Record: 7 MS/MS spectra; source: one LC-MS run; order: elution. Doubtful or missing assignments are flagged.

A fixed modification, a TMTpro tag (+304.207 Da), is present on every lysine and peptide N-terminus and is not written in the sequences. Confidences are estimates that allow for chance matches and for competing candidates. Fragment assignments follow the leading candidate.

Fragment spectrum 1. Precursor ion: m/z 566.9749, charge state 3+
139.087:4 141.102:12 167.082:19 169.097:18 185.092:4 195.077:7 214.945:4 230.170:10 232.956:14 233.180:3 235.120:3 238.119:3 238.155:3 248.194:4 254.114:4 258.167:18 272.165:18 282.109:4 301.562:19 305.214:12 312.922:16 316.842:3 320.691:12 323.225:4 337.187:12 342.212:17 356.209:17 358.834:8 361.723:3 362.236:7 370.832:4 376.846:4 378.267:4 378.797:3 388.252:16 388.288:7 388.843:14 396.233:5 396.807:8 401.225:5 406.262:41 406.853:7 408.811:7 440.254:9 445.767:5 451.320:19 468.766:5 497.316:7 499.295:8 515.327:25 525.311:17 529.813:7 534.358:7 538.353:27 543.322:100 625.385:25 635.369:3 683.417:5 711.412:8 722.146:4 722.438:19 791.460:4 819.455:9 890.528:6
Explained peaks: [(141.102, "int(PA-CO)"), (167.082, "int(PS-H2O)"), (169.097, "int(PA)"), (185.092, "int(PS)"), (235.120, "int(HP)"), (272.165, "b2^2"), (305.214, "intact tag"), (320.691, "b3^2"), (356.209, "b4^2"), (361.723, "y4^2"), (378.267, "a1"), (396.233, "y5-H3PO4^2"), (406.262, "b1"), (440.254, "b6-H3PO4^2"), (445.767, "y6-H3PO4^2"), (451.320, "y1"), (515.327, "a2"), (525.311, "b2-H2O"), (529.813, "y8-H3PO4^2"), (538.353, "y2"), (543.322, "b2"), (625.385, "y3"), (683.417, "a4"), (711.412, "b4"), (722.438, "y4"), (791.460, "y5-H3PO4"), (890.528, "y6-H3PO4")]
Match: THPAVS[Phospho]PSSK, probability 99%

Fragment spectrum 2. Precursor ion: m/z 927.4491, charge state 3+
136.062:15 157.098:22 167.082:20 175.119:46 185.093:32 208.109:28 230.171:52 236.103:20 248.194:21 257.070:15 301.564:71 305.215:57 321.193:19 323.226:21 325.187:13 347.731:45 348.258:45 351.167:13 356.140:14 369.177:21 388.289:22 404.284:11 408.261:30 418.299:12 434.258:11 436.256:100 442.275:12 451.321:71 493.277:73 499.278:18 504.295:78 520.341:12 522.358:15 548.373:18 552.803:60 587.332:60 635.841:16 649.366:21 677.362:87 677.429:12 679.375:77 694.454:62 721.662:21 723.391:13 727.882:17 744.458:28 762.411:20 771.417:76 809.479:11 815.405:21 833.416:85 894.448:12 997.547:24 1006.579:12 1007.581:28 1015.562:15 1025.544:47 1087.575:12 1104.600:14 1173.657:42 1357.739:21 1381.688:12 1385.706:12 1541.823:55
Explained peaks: [(157.098, "int(PS-CO)"), (167.082, "int(PS-H2O)"), (175.119, "y1"), (185.093, "int(PS)"), (305.215, "intact tag"), (347.731, "y3^2"), (369.177, "int(PSPS)"), (408.261, "a1"), (436.256, "b1"), (493.277, "b2"), (504.295, "y6^2"), (520.341, "int(SK)"), (587.332, "y8-H3PO4^2"), (649.366, "a4"), (677.362, "b4"), (677.429, "y3-NH3"), (679.375, "y10-H3PO4^2"), (694.454, "y3"), (771.417, "y12-H3PO4^2"), (809.479, "y4"), (833.416, "b6-H3PO4"), (1007.581, "y6"), (1173.657, "y8-H3PO4"), (1357.739, "y10-H3PO4"), (1541.823, "y12-H3PO4")]
Match: MGPSSS[Phospho]PIPSPSPS[Phospho]PTDSKR, probability 75%; or MGPSS[Phospho]SPIPSPSPS[Phospho]PTDSKR, probability 20%

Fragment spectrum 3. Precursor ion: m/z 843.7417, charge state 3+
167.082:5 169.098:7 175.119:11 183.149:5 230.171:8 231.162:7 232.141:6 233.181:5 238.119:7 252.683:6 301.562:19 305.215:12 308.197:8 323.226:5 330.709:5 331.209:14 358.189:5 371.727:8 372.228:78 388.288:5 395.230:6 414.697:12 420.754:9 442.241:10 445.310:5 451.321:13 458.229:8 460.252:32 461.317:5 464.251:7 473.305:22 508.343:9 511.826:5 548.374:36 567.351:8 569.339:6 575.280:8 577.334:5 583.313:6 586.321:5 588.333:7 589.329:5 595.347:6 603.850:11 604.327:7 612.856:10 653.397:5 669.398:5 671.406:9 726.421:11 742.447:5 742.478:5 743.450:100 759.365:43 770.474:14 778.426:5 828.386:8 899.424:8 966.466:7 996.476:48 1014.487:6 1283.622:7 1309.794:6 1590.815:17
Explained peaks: [(169.098, "int(PA)"), (175.119, "y1"), (231.162, "b1^2"), (232.141, "y2"), (305.215, "intact tag"), (308.197, "int(PPI)"), (330.709, "b3^2"), (331.209, "y3"), (372.228, "b4-H3PO4^2"), (395.230, "int(PPIS)"), (414.697, "y8-H3PO4^2"), (420.754, "b5-H3PO4^2"), (442.241, "y4-H2O"), (460.252, "y4"), (461.317, "b1"), (569.339, "b8-H3PO4^2"), (575.280, "y5"), (595.347, "int(PPISSL)"), (612.856, "b9-H3PO4^2"), (669.398, "b10-H3PO4^2"), (743.450, "b4-H3PO4"), (759.365, "y7"), (828.386, "y8-H3PO4"), (899.424, "y9-H3PO4"), (996.476, "y10-H3PO4"), (1283.622, "y13-H3PO4"), (1590.815, "y16-H3PO4")]
Match: RAQT[Phospho]PPISSLPAS[Phospho]PSDEVGR, probability 99%

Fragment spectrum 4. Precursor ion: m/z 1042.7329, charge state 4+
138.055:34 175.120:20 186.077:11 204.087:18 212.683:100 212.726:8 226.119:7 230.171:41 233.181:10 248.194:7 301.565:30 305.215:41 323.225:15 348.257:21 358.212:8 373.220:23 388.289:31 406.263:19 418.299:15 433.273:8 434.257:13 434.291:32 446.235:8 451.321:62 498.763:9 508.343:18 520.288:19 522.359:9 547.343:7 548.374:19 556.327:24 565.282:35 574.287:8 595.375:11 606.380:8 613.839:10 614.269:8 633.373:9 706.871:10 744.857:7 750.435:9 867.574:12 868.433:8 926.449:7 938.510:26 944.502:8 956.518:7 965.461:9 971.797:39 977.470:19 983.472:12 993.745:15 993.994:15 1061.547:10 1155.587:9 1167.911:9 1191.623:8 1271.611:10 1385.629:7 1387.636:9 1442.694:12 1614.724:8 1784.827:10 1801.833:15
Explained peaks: [(305.215, "intact tag"), (406.263, "b1"), (434.291, "y4^2"), (451.321, "y1"), (556.327, "y6^2"), (606.380, "b3"), (613.839, "y7^2"), (706.871, "y9^2"), (750.435, "b5"), (867.574, "y4")]
Match: TSIGSS[Phospho]S[Phospho]SEEYKQEDSQGSGEDEDFIRK, probability 10%; or TSIGSS[Phospho]SS[Phospho]EEYKQEDSQGSGEDEDFIRK, probability 10%; or TSIGSS[Phospho]SSEEYKQEDS[Phospho]QGSGEDEDFIRK, probability 10%; or TSIGSSSSEEYKQEDS[Phospho]QGS[Phospho]GEDEDFIRK, probability 5%

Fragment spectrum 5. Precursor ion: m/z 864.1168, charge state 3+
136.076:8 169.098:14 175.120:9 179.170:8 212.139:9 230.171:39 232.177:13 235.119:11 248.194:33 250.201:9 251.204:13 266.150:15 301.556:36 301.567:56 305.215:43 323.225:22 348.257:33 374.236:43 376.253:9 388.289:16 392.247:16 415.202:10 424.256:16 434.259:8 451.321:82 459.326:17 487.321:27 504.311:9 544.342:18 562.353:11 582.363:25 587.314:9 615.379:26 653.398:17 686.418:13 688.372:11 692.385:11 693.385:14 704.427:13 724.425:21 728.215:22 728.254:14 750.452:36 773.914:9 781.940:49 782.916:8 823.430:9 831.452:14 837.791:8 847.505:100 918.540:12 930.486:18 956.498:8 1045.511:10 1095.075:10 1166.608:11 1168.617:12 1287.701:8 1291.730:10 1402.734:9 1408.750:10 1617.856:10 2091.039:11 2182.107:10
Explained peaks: [(136.076, "imm(Y)"), (169.098, "int(AP)"), (266.150, "int(APP)"), (305.215, "intact tag"), (424.256, "y5^2"), (451.321, "y1"), (487.321, "b2-H3PO4"), (544.342, "b3-H3PO4"), (582.363, "y2"), (615.379, "b4-H3PO4"), (653.398, "y3"), (686.418, "b5-H3PO4"), (724.425, "y10^2"), (750.452, "y4"), (781.940, "y11^2"), (823.430, "b13-H3PO4^2"), (831.452, "p-H3PO4^3"), (847.505, "y5"), (918.540, "y6"), (930.486, "b7-H3PO4"), (1045.511, "b8-H3PO4")]
Match: S[Phospho]IGAAEDDRPYLAPPAMK, probability 99%

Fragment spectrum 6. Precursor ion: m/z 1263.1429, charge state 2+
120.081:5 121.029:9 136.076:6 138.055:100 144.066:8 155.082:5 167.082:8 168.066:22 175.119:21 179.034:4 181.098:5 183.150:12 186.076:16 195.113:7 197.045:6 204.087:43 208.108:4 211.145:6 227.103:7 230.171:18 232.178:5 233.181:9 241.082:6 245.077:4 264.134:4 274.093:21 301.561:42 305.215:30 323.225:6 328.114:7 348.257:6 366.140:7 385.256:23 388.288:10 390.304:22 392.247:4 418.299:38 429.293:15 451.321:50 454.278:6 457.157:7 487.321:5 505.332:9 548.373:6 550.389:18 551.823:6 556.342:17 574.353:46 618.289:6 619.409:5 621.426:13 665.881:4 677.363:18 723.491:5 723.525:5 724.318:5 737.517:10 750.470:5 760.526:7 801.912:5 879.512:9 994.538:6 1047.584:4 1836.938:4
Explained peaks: [(305.215, "intact tag"), (390.304, "a1"), (418.299, "b1"), (451.321, "y1"), (487.321, "b2-H2O"), (505.332, "b2"), (574.353, "b3-H3PO4"), (621.426, "y3"), (750.470, "y4"), (801.912, "y12^2"), (879.512, "y5"), (994.538, "y6")]
Match: ISS[Phospho]PPGPPGDLEDEEGLK, probability 98%

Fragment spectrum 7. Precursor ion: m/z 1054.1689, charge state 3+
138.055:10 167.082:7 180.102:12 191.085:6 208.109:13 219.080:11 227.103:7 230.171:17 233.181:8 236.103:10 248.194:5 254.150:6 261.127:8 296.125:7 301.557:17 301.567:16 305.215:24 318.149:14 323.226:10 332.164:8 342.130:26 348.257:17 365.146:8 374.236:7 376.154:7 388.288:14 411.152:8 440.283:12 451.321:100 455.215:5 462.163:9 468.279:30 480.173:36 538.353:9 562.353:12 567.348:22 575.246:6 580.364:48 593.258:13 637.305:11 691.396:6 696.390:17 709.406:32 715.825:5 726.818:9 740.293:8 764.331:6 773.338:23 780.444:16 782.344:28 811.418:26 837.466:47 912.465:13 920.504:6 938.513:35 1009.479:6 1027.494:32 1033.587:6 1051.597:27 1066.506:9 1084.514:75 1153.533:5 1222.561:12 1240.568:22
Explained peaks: [(191.085, "int(M[Oxidation]A-CO)"), (219.080, "int(M[Oxidation]A)"), (227.103, "int(PE)"), (261.127, "int(LM[Oxidation])"), (305.215, "intact tag"), (318.149, "int(M[Oxidation]AV)"), (332.164, "int(LM[Oxidation]A)"), (342.130, "int(PED)"), (376.154, "int(DLM[Oxidation])"), (440.283, "a1"), (451.321, "y1"), (455.215, "int(PEDL)"), (468.279, "b1"), (562.353, "y2-H2O"), (567.348, "b2"), (580.364, "y2"), (691.396, "y3-H2O"), (696.390, "b3"), (709.406, "y3"), (780.444, "y4"), (811.418, "b4"), (837.466, "y5"), (912.465, "b5"), (920.504, "y6-H2O"), (938.513, "y6"), (1009.479, "b6-H2O"), (1027.494, "b6"), (1033.587, "y7-H2O"), (1051.597, "y7"), (1066.506, "b7-H2O"), (1084.514, "b7"), (1153.533, "b8-H2O"), (1240.568, "b9-H3PO4")]
Match: YVEDTDGSS[Phospho]PEDLM[Oxidation]AVLTGAEEK, probability 85%; or YVEDTDGS[Phospho]SPEDLM[Oxidation]AVLTGAEEK, probability 15%

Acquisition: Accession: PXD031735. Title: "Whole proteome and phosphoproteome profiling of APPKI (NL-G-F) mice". In terms of species, the sample is from Mus musculus. Conditions of this sample: material: brain. The sample was digested using trypsin. Recorded with HCD fragmentation (instrument: Q Exactive HF).